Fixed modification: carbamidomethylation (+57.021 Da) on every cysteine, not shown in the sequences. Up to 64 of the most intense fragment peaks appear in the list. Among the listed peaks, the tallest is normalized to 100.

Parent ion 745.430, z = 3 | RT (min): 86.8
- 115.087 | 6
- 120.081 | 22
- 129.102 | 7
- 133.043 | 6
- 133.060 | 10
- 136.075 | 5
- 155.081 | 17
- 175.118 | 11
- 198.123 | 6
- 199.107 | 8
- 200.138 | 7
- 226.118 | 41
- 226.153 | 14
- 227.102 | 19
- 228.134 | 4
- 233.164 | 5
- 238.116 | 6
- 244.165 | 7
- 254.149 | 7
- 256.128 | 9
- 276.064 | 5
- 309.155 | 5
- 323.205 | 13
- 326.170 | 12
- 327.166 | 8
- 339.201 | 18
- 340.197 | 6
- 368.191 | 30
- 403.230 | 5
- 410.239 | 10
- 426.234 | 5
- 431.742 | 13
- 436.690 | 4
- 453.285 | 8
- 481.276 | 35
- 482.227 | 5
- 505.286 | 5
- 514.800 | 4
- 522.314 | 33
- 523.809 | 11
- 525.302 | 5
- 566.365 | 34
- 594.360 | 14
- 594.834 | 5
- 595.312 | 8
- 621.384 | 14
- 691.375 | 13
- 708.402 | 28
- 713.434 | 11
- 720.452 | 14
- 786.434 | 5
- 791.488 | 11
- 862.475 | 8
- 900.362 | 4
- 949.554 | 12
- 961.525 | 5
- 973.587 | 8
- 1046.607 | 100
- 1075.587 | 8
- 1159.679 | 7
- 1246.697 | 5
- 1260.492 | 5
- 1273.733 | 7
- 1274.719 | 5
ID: PQIAALNPGVNLPGTAVVPLHR
Match probability: 99%
Modified residues: none; Monoisotopic mass: 2233.2695 Da; Explained intensity: 68%; Bond coverage: 16 of 21; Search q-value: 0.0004; Neutral mass: 2233.268 Da; Residues the ladder does not order: P1-Q2, P8-G9, G14-T15, P19-H21
Peak labels: 155.08 int PG | 175.12 y1 | 198.12 a2 | 200.14 int LN-CO | 226.12 b2 | 228.13 int LN | 238.12 int PGT-H2O | 254.15 int PGV | 256.13 int PGT | 327.17 int PGTA | 339.20 b3 | 368.19 int NPGV | 410.24 b4 | 426.23 int PGTAV | 481.28 b5 | 505.29 y4-NH3 | 514.80 y10-H2O²⁺ | 522.31 y4 | 523.81 y10²⁺ | 525.30 int PGTAVV | 566.37 a6 | 594.36 b6 | 621.38 y5 | 691.38 b7-NH3 | 708.40 b7 | 720.45 y6 | 791.49 y7 | 862.48 b9 | 949.55 y9 | 1046.61 y10 | 1075.59 b11 | 1273.73 y12

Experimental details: The sample: organism: Mycobacterium smegmatis; material: cell lysate immunoprecipitate; treatment: anti-FLAG pull-down; time: 12 h growth. The proteins underwent trypsin digestion. Fragment spectra were generated by HCD and measured on orbitrap.